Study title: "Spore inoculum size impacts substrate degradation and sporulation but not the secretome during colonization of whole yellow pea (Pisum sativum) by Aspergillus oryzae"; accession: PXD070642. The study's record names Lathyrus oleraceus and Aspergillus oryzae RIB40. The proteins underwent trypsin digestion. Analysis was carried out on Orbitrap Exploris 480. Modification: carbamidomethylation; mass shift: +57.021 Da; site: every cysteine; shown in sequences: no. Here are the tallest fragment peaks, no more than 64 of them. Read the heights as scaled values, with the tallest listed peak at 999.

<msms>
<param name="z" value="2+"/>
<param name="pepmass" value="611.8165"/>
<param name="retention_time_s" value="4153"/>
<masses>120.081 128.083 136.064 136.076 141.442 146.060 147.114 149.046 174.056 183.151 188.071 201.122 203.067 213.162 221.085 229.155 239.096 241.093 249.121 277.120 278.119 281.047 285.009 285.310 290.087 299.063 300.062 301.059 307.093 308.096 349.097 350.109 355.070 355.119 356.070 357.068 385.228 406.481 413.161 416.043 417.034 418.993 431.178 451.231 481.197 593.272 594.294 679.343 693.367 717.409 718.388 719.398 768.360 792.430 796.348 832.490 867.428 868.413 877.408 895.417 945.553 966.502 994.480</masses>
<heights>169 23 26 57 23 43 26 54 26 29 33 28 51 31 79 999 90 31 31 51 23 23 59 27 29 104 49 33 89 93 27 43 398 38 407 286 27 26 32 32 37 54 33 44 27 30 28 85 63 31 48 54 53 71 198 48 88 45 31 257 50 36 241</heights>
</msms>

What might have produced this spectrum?
1. SDLDIDHVVPL [0.98]

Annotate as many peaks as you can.
229.155	y2 +PL
203.067	b2 +SD
431.178	b4 +LD
796.348	b7 +IDH
895.417	b8 +V
994.480	b9 +V
877.408	b8-18
867.428	a8
451.231	internal DHVV

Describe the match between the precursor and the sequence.
Since the calculated m/z is 611.8193, the error works out to -4.6 ppm.

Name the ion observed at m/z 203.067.
m/z 203.067 represents b2, namely the first 2 residues (SD), charge 1+.

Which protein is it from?
DNA, SC012 (AO090012000695, Q2UC87, Aspergillus oryzae), residues 421 to 431.